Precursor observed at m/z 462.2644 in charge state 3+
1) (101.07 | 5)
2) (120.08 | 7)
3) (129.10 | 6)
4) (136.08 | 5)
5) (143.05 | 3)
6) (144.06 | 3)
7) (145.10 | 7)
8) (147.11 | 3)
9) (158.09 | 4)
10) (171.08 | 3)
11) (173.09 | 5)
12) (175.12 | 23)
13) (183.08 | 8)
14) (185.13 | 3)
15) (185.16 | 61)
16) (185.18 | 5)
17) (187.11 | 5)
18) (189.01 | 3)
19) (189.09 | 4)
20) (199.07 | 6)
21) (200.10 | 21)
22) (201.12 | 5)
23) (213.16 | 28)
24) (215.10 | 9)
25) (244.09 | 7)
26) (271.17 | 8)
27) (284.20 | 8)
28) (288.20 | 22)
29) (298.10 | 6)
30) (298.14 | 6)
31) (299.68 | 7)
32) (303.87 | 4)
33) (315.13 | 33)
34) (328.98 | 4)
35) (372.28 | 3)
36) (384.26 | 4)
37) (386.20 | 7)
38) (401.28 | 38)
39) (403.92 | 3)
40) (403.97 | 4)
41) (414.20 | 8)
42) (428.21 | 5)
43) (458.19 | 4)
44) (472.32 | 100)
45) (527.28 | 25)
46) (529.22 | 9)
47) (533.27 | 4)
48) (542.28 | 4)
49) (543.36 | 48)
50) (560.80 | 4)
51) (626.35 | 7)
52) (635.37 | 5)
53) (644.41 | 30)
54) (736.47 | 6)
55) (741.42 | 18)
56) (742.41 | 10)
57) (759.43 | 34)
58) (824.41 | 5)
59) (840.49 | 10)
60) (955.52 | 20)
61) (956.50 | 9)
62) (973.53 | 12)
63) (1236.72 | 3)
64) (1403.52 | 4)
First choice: VIAQDVDTAALLR
Confidence: 0.99
Formula: C60H105N17O20; Precursor mass error: -0.6 ppm; Backbone bonds with an ion: 11 of 12; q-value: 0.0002; Precursor neutral mass: 1383.771 Da; Stretches of unproven order: V1-I2
Fragment matches:
mz,ion
472.32,y4
185.16,a2
543.36,y5
401.28,y3
759.43,y7
315.13,AQD internal
644.41,y6
213.16,b2
527.28,b5
175.12,y1
288.20,y2
200.10,AQ internal
955.52,y9-18
741.42,y7-18
973.53,y9
742.41,y7-17
840.49,y8-18
215.10,DV internal
956.50,y9-17
271.17,y2-17
284.20,b3
414.20,AQDV internal
145.10,TA-28 internal
244.09,QD internal
626.35,b6
428.21,IAQD internal
824.41,b8-18
173.09,TA internal
187.11,DV-28 internal
101.07,imm Q
458.19,QDVD internal
384.26,y3-17
158.09,y1-17
185.13,IA internal

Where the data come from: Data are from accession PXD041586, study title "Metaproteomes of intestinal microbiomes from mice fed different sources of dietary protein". Experimental condition: strain: C57BL/6J; material: feces; treatment: 20% casein protein diet. Digestion enzyme: trypsin. Instrument = Q Exactive HF; fragmentation = HCD.